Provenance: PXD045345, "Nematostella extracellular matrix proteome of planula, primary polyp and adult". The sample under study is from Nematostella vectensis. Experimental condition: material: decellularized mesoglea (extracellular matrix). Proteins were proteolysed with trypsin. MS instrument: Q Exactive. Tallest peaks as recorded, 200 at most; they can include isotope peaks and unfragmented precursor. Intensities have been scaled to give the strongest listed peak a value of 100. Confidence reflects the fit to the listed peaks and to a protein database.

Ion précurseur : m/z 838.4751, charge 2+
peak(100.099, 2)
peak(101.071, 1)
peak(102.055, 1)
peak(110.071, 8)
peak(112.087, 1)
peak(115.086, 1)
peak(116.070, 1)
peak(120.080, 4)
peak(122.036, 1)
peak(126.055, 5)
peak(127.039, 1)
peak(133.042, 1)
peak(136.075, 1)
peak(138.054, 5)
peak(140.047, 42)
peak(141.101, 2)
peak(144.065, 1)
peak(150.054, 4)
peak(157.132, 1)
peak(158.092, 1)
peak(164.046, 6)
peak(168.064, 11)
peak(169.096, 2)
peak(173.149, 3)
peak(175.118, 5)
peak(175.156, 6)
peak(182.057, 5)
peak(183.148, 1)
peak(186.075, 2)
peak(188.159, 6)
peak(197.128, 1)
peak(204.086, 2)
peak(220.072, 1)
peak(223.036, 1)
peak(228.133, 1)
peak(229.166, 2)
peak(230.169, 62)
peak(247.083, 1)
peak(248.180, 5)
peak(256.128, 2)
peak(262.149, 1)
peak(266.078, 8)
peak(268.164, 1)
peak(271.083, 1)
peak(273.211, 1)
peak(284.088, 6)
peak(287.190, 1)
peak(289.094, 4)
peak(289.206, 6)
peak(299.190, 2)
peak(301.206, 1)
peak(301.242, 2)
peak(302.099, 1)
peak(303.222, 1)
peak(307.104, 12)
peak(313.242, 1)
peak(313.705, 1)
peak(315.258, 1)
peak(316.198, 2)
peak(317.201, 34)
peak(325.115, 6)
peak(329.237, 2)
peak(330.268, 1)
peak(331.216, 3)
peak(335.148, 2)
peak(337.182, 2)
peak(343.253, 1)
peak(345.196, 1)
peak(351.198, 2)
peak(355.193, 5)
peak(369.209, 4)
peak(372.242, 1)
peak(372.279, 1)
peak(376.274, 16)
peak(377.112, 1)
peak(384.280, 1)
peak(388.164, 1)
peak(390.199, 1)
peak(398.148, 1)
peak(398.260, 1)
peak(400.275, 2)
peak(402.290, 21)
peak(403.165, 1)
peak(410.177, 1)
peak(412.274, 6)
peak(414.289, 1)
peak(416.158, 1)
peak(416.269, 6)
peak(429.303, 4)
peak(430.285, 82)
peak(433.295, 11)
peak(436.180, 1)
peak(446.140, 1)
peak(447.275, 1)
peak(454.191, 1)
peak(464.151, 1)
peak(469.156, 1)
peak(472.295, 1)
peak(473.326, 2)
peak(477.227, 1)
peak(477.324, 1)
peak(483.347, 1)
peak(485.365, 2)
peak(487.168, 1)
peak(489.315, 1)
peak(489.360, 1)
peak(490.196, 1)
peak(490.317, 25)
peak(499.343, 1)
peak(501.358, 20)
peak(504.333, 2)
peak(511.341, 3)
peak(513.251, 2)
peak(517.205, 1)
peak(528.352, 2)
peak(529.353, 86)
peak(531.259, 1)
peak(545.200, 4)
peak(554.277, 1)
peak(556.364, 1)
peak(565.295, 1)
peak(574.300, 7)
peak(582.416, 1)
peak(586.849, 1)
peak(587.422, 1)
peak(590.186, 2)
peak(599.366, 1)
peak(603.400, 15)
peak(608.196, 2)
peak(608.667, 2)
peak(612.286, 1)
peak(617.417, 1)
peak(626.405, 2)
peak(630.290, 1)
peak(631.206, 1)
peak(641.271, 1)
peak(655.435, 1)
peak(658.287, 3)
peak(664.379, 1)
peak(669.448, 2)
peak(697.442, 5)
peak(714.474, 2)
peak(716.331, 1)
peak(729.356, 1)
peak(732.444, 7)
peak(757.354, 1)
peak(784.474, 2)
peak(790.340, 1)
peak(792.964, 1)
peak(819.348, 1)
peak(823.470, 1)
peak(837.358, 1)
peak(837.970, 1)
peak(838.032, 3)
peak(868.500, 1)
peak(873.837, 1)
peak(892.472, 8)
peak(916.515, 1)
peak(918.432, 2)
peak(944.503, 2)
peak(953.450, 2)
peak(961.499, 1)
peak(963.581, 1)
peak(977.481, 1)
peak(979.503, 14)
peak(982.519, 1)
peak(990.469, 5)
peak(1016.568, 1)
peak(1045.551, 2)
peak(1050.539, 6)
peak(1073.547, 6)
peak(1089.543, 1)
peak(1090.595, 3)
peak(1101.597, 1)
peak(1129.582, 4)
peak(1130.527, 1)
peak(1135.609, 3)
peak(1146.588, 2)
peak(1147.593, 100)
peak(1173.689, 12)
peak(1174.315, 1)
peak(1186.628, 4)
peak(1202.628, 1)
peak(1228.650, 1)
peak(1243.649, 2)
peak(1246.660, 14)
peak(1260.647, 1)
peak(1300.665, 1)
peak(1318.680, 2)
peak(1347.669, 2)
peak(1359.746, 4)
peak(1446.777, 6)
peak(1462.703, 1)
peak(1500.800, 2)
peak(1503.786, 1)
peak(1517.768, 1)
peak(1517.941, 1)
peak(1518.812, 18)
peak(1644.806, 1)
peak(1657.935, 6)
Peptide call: (tmt)-SIVPASC(cam)ELGGK(tmt)
Chance of being right: 99%
Elemental formula: C67[13C]8H128N16[15N]2O22S | Monoisotopic mass: 1674.9380 Da | Precursor mass error: -1.4 ppm | Matched intensity: 63% | Cleavages seen: 11 of 11 | Source protein: VWFC domain-containing protein (NEMVEDRAFT_v1g203613, A7RXH8) | Protein positions: 143-154 | Organism: Nematostella vectensis | Precursor neutral mass: 1674.936 Da | Specificity: one end was not made by the enzyme
Assigned peaks: 1147.593 -> y9; 529.353 -> b3; 430.285 -> b2; 230.169 -> cleaved tag; 317.201 -> b1; 490.317 -> y3; 402.290 -> a2; 501.358 -> a3; 376.274 -> y1; 603.400 -> y4; 1246.660 -> y10; 979.503 -> y7; 433.295 -> y2; 892.472 -> y6; 574.300 -> y9^2+; 732.444 -> y5; 1050.539 -> y8; 416.269 -> y2-NH3; 289.206 -> a1; 1073.547 -> b8; 412.274 -> b2-H2O; 697.442 -> b5; 1359.746 -> y11; 1186.628 -> b9; 1129.582 -> y9-H2O; 545.200 -> internal-PASC(cam)E; 658.287 -> internal-PASC(cam)EL; 511.341 -> b3-H2O; 169.096 -> internal-PA; 141.101 -> internal-PA-CO; 626.405 -> b4; 669.448 -> a5; 1243.649 -> b10; 944.503 -> b7; 784.474 -> b6; 256.128 -> internal-PAS; 1045.551 -> a8; 377.112 -> internal-SC(cam)E; 565.295 -> y9-H2O^2+; 133.042 -> imm(C(cam)); 1300.665 -> b11; 490.196 -> internal-SC(cam)EL; 961.499 -> y7-H2O; 916.515 -> a7; 1228.650 -> y10-H2O; 416.158 -> internal-PASC(cam); 268.164 -> internal-VPA; 102.055 -> imm(E); 403.165 -> internal-C(cam)EL; 228.133 -> internal-LGG; 197.128 -> internal-VP